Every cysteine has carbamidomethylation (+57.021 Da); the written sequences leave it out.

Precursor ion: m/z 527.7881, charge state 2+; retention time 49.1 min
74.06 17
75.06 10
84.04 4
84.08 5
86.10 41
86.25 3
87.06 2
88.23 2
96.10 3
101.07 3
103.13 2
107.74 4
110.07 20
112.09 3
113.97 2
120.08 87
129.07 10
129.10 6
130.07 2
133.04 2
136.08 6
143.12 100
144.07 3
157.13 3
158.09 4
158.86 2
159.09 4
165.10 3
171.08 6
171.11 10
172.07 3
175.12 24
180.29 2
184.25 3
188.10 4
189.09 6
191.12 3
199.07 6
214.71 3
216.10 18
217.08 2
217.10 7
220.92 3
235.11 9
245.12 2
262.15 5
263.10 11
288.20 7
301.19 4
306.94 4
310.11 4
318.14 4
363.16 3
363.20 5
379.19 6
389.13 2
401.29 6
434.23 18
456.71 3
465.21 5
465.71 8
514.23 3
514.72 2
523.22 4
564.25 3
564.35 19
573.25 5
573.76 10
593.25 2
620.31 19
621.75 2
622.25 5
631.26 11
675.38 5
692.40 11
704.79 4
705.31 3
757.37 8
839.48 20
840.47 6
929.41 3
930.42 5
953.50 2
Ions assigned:
y1 +R	175.12
y2 +L	288.20
y3 +I	401.29
y4 +Y	564.35
y5 +Q	692.40
y6 +F	839.48
y7 +N	953.50
b2 +TN	216.10
y1-NH3	158.09
y5-NH3	675.38
b2-NH3	199.07
a1	74.06
a2	188.10
imm Q-NH3	84.04
imm L/I	86.10
imm N	87.06
imm Q	101.07
imm R-NH3	112.09
imm F	120.08
imm Y	136.08
Putative IDs:
1. TNFQYILR, 99%
Chemical formula: C49H75N13O13
Cleavages seen: 7 of 7
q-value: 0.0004
Organism: Aspergillus brasiliensis
Precursor neutral mass: 1053.562 Da

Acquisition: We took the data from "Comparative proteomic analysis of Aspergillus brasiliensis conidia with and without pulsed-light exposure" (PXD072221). Material from Aspergillus brasiliensis CBS 101740 was analysed. Sample conditions: strain: CBS 101740; material: conidia; treatment: untreated control; dose: 0 J/cm2. Proteolytic enzyme: trypsin. The data come from Q Exactive HF.